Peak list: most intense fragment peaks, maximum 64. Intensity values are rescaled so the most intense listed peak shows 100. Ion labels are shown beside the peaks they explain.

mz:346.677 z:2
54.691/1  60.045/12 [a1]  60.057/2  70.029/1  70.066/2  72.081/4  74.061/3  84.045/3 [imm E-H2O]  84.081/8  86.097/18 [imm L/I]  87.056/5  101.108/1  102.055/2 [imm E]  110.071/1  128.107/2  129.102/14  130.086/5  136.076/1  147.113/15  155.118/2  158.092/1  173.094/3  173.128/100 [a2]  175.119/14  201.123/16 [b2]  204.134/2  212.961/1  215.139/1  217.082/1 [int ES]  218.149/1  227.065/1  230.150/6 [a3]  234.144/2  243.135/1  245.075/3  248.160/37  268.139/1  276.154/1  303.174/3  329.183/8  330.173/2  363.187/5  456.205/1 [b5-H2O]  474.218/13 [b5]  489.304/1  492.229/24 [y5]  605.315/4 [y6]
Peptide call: SLGESIS (prob. 75%)
Neutral mass: 691.339 Da

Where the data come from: The biological material was derived from Bos taurus. Sample conditions: strain: German Holstein; material: kidney cortex and medulla; medium: total mixed ration, 15% crude protein. The proteins had been digested by trypsin. Data acquired on Q Exactive HF.